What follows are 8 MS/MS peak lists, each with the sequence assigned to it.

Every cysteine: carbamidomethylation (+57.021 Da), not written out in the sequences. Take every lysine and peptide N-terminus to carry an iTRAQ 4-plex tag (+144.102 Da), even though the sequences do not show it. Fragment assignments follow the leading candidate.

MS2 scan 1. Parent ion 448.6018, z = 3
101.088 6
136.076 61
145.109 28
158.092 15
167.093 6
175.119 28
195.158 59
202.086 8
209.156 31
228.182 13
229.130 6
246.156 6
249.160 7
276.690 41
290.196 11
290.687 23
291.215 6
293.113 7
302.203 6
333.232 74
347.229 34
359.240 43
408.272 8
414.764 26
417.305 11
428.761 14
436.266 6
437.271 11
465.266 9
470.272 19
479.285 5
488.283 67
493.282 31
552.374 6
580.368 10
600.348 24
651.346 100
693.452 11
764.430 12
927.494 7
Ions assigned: [(175.119, "y1"), (246.156, "y2"), (359.240, "y3"), (488.283, "y4"), (651.346, "y5"), (764.430, "y6"), (927.494, "y7"), (417.305, "b1"), (209.156, "b1^2"), (580.368, "b2"), (290.687, "b2^2"), (693.452, "b3"), (347.229, "b3^2"), (428.761, "b4^2"), (493.282, "b5^2"), (158.092, "y1-NH3"), (229.130, "y2-NH3"), (470.272, "y4-H2O"), (552.374, "a2"), (293.113, "YE internal"), (136.076, "Y immonium"), (145.109, "tag ion")]
Assignment: KYLYEIAR
Certainty: very high, 99%
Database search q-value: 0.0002
Order taken from the database: none

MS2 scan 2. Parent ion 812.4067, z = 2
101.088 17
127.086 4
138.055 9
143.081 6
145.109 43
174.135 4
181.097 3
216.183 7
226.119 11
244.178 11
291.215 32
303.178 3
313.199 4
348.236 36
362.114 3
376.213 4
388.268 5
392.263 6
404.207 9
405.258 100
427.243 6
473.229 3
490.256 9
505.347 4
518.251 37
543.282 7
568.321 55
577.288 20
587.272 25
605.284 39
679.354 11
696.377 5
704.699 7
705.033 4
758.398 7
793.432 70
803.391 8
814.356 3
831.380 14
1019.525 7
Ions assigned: [(291.215, "y1"), (348.236, "y2"), (405.258, "y3"), (568.321, "y4"), (696.377, "y5"), (793.432, "y6"), (1019.525, "y8"), (244.178, "b1"), (404.207, "b2"), (518.251, "b3"), (605.284, "b4"), (831.380, "b6"), (679.354, "y5-NH3"), (587.272, "b4-H2O"), (814.356, "b6-NH3"), (216.183, "a1"), (376.213, "a2"), (490.256, "a3"), (577.288, "a4"), (226.119, "PQ internal"), (362.114, "CNS internal"), (145.109, "tag ion")]
Assignment: VCNSPEPQYGGK
Certainty: very high, 99%
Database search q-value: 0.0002
Protein: Thrombospondin-2 (THBS2, P35442)
Organism: Homo sapiens
Order taken from the database: P5-E6

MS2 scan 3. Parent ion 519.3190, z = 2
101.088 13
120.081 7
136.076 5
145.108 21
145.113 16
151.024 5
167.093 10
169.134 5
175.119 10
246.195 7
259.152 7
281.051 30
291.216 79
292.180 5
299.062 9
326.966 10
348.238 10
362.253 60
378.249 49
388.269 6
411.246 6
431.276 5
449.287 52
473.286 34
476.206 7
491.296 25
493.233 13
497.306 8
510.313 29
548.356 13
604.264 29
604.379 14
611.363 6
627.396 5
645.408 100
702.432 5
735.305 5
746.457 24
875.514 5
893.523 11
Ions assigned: [(291.216, "y1"), (378.249, "y2"), (449.287, "y3"), (548.356, "y4"), (645.408, "y5"), (746.457, "y6"), (292.180, "b1"), (431.276, "y3-H2O"), (627.396, "y5-H2O"), (510.313, "precursor-H2O^2"), (120.081, "F immonium")]
Assignment: FTPVASK
Certainty: very high, 99%
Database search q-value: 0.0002
Protein: Zyxin (ZYX, Q15942)
Organism: Homo sapiens
Order taken from the database: none

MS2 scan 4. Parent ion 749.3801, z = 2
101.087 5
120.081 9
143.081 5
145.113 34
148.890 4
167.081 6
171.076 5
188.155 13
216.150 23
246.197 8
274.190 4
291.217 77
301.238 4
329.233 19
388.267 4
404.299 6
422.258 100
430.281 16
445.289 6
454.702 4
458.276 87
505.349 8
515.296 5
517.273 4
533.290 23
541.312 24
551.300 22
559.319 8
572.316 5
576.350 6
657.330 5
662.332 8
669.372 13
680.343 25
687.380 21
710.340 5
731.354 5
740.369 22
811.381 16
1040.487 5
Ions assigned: [(291.217, "y1"), (422.258, "y2"), (551.300, "y3"), (680.343, "y4"), (811.381, "y5"), (1040.487, "y7"), (216.150, "b1"), (329.233, "b2"), (458.276, "b3"), (559.319, "b4"), (687.380, "b5"), (274.190, "y1-NH3"), (533.290, "y3-H2O"), (662.332, "y4-H2O"), (541.312, "b4-H2O"), (669.372, "b5-H2O"), (301.238, "a2"), (430.281, "a3"), (740.369, "precursor-H2O^2")]
Assignment: ALETQMEEMK
Certainty: very high, 99%
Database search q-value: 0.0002
Protein: Myosin-11 (MYH11, P35749)
Organism: Homo sapiens
Order taken from the database: none

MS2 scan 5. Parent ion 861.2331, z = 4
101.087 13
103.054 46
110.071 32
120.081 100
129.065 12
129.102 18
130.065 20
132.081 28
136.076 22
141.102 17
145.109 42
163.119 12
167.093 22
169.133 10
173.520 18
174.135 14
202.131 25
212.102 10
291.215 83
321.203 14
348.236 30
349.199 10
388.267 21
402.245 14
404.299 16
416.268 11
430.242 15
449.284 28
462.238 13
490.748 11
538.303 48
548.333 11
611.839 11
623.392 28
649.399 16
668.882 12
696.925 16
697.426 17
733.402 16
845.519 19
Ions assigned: [(291.215, "y1"), (348.236, "y2"), (449.284, "y3"), (649.399, "y5"), (845.519, "y7"), (623.392, "y10^2"), (696.925, "y11^2"), (202.131, "b1"), (349.199, "b2"), (416.268, "b5^2"), (538.303, "b7^2"), (611.839, "b8^2"), (174.135, "a1"), (321.203, "a2"), (129.065, "GA internal"), (402.245, "KE internal"), (548.333, "FGAK internal"), (120.081, "F immonium"), (145.109, "tag ion"), (697.426, "y11^2 13C")]
Assignment: GFPIKEDFLEQSEQLFGAKPVSLTGK
Certainty: high, 90%
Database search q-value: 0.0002
Protein: Alpha-2-antiplasmin (SERPINF2, P08697)
Organism: Homo sapiens
Order taken from the database: P3-K5, E6-D7, L9-L15, G17-K19, P20-V21, S22-L23

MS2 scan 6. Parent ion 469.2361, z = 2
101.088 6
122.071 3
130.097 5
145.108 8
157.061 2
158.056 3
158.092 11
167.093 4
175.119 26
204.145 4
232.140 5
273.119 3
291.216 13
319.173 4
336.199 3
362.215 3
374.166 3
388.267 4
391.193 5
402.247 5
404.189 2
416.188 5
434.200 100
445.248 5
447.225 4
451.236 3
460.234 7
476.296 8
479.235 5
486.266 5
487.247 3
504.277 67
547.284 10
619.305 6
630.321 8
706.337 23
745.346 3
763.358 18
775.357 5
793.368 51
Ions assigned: [(175.119, "y1"), (391.193, "y3"), (504.277, "y4"), (619.305, "y5"), (706.337, "y6"), (232.140, "b1"), (319.173, "b2"), (434.200, "b3"), (547.284, "b4"), (763.358, "b6"), (158.092, "y1-NH3"), (273.119, "y2-NH3"), (374.166, "y3-NH3"), (486.266, "y4-H2O"), (487.247, "y4-NH3"), (416.188, "b3-H2O"), (630.321, "b5-H2O"), (745.346, "b6-H2O"), (204.145, "a1"), (460.234, "precursor-H2O^2"), (145.108, "tag ion")]
Assignment: SSDLTDR
Certainty: very high, 99%
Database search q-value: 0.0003
Protein: Aquaporin-1 (AQP1, P29972)
Organism: Homo sapiens
Order taken from the database: T5-D6

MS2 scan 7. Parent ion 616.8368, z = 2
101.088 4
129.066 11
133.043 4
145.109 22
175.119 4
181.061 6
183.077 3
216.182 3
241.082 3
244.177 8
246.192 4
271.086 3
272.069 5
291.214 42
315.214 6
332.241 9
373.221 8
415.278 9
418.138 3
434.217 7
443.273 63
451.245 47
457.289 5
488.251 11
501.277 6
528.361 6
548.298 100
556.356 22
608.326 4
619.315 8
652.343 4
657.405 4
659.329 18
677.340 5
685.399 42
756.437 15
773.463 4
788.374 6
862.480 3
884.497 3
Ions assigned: [(175.119, "y1"), (619.315, "y6"), (488.251, "y9^2"), (373.221, "b2"), (501.277, "b3"), (608.326, "precursor-NH3^2"), (145.109, "tag ion")]
Assignment: LDQLTANSAR
Certainty: high, 90%
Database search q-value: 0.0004
Protein: Glial fibrillary acidic protein (GFAP, P14136)
Organism: Homo sapiens
Order taken from the database: T5-A9

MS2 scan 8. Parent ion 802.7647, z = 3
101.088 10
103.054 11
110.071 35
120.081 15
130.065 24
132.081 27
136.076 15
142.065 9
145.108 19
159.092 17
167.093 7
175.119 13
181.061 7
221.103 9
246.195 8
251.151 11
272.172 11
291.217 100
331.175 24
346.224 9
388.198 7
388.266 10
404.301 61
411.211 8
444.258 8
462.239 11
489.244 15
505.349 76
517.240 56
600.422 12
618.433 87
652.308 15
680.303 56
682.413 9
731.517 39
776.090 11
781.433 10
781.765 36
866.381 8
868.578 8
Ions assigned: [(291.217, "y1"), (404.301, "y2"), (505.349, "y3"), (618.433, "y4"), (731.517, "y5"), (868.578, "y6"), (331.175, "b2"), (388.198, "b3"), (517.240, "b4"), (680.303, "b5"), (866.381, "b6"), (600.422, "y4-H2O"), (489.244, "a4"), (652.308, "a5"), (781.433, "precursor-CH4SO^3"), (251.151, "HL internal"), (110.071, "H immonium"), (136.076, "Y immonium"), (159.092, "W immonium"), (145.108, "tag ion")]
Assignment: ADGEYWLGLQNM[Oxidation]HLLTLK
Certainty: very high, 99%
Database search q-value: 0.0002
Protein: Microfibril-associated glycoprotein 4 (MFAP4, P55083)
Organism: Homo sapiens
Order taken from the database: A1-D2, L7-M12

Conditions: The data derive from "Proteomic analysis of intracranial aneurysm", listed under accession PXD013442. Sample species: Homo sapiens. The sample: material: brain vessel tissue; groups in itraq mix: control and three intracranial aneurysm subgroups (pooled). Enzymatic digestion was performed using trypsin. Spectra were recorded on LTQ Orbitrap using HCD fragmentation.